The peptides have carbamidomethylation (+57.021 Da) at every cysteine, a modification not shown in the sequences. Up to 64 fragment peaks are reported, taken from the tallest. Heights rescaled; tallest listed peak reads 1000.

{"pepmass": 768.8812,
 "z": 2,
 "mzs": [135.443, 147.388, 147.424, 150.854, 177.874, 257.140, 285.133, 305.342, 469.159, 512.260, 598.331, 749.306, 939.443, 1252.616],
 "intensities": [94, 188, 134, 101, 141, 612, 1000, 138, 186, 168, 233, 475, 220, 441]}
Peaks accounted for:
598.331,y_5
1252.616,y_12
285.133,b_2 +HF
512.260,b_4 +VQ
939.443,b_9
257.140,a_2
Ranking: {"HFVQSGPADHLSNK": "about even"}
Observed mass: 1535.748 Da

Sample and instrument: Species listed for the study: Spodoptera frugiperda and Trichoplusia ni. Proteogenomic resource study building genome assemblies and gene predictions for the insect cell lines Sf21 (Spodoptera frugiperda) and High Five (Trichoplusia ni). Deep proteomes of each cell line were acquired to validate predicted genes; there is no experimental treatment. Conditions of this sample: strain: High Five; material: cells; extract: tryptic peptides, high pH reversed-phase prefractionated; method: MaxQuant Andromeda peak list, HCD FTMS. Digestion protease: trypsin. Processing: isotope clusters collapsed and converted to charge 1; other peaks left as measured.